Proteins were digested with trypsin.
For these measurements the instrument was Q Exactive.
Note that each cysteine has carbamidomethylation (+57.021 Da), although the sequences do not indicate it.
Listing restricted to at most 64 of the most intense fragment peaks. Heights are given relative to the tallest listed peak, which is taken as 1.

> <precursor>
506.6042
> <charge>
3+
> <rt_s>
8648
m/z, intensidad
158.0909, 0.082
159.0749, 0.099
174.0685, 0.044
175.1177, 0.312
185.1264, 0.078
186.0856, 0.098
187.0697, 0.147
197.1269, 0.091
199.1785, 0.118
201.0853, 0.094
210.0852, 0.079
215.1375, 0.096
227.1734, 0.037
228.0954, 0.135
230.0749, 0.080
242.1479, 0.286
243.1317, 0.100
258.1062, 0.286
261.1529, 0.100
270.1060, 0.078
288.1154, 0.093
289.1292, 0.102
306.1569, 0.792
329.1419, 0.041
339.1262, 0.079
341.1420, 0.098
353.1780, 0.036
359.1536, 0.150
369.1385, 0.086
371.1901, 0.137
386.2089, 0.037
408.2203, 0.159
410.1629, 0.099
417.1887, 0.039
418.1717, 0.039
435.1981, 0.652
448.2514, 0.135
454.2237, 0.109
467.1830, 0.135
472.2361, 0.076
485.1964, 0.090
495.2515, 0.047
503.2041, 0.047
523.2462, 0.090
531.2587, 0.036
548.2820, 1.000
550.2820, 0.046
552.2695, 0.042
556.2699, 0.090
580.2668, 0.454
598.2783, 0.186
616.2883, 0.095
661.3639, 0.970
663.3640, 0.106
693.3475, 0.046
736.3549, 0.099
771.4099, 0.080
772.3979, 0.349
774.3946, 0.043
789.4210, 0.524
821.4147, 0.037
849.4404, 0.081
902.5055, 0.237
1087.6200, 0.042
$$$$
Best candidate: GSTGEALLQLLEMR [99%]
PTMs: none
Precursor mass error: -0.8 ppm
Intensity explained: 73%
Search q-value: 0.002
Precursor neutral mass: 1516.791 Da
Assigned peaks: 175.1177 (y1); 306.1569 (y2); 435.1981 (y3); 548.2820 (y4); 661.3639 (y5); 789.4210 (y6); 902.5055 (y7); 503.2041 (b6); 616.2883 (b7); 158.0909 (y1-NH3); 289.1292 (y2-NH3); 417.1887 (y3-H2O); 418.1717 (y3-NH3); 531.2587 (y4-NH3); 771.4099 (y6-H2O); 772.3979 (y6-NH3); 386.2089 (y6-H2O++); 228.0954 (b3-H2O); 485.1964 (b6-H2O); 598.2783 (b7-H2O); 159.0749 (internal TG); 185.1264 (internal AL); 187.0697 (internal GE); 199.1785 (internal LL-CO); 201.0853 (internal EA); 215.1375 (internal LE-CO); 227.1734 (internal LL); 242.1479 (internal LQ); 243.1317 (internal LE); 258.1062 (internal GEA); 270.1060 (internal TGE-H2O); 288.1154 (internal TGE); 359.1536 (internal TGEA); 371.1901 (internal GEAL)